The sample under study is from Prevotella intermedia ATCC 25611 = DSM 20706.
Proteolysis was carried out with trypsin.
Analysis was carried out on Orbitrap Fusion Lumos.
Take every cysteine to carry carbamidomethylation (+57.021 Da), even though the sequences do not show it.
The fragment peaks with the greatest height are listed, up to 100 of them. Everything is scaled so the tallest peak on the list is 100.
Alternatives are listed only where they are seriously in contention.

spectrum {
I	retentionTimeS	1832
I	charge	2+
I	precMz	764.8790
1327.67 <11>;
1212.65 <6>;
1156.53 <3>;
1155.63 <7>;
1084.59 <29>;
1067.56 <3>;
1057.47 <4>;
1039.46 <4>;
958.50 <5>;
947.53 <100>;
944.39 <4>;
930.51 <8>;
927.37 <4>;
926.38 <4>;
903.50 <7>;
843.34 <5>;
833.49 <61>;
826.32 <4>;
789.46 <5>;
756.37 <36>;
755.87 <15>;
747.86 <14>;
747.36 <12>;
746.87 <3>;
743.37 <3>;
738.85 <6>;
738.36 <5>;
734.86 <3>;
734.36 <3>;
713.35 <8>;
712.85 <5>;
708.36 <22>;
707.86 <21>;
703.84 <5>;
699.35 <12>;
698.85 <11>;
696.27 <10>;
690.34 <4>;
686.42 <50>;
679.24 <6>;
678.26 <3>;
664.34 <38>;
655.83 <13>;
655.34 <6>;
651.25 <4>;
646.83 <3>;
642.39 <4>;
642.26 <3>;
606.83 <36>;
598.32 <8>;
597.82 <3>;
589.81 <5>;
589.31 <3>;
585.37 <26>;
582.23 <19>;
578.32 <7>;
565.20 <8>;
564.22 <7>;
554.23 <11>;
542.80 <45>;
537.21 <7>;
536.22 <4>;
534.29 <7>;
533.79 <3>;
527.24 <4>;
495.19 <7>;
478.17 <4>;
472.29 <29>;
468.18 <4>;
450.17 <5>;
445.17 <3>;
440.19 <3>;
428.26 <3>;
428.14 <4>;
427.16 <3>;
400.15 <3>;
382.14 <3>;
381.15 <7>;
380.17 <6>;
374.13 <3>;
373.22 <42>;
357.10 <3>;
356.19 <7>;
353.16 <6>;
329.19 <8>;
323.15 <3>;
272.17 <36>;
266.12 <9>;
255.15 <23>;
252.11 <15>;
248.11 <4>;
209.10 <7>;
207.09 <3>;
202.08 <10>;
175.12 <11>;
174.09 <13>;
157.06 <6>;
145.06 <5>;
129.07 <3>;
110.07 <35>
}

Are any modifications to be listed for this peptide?
Yes (deamidation on N3).

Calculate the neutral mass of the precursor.
Mass (neutral) 1527.743 Da, computed as (m/z − 1.00728) × 2.

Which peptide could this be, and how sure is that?
* NSN(+0.98)GAHNFTIVTPR | 99%

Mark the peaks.
mz,ion
110.07,imm(H)
129.07,int(GA)
174.09,a2
175.12,y1
202.08,b2
209.10,int(AH)
252.11,int(HN)
255.15,y2-NH3
266.12,int(GAH)
272.17,y2
323.15,int(AHN)
356.19,y3-NH3
357.10,b4-NH3
373.22,y3
374.13,b4
380.17,int(GAHN)
381.15,int(N(+0.98)GAH)
427.16,b5-H2O
428.14,b5-NH3
445.17,b5
472.29,y4
533.79,y9-H2O++
534.29,y9-NH3++
542.80,y9++
554.23,a6
564.22,b6-H2O
565.20,b6-NH3
578.32,y10++
582.23,b6
585.37,y5
597.82,y11-H2O++
598.32,y11-NH3++
606.83,y11++
655.34,y12-H2O++
655.83,y12-NH3++
664.34,y12++
678.26,b7-H2O
679.24,b7-NH3
686.42,y6
696.27,b7
698.85,y13-H2O++
699.35,y13-NH3++
707.86,y13++
708.36,y13++ 13C
755.87,precursor-H2O++
756.37,precursor-NH3++
826.32,b8-NH3
833.49,y7
843.34,b8
926.38,b9-H2O
930.51,y8-NH3
944.39,b9
947.53,y8
1039.46,b10-H2O
1057.47,b10
1067.56,y9-NH3
1084.59,y9
1155.63,y10
1156.53,b11
1212.65,y11
1327.67,y12

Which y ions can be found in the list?
y1, y2, y3, y4, y5, y6, y7, y8, y9, y10, y11, y12 and y13.

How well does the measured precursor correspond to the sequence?
Error in ppm: +0.3 (calculated m/z 764.8788).

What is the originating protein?
Major outer membrane protein OmpA (PI172_1321, A0AAD1F7C5), residues 245 to 258; number of other genes with the same peptide: 10.

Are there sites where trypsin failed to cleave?
The peptide contains none.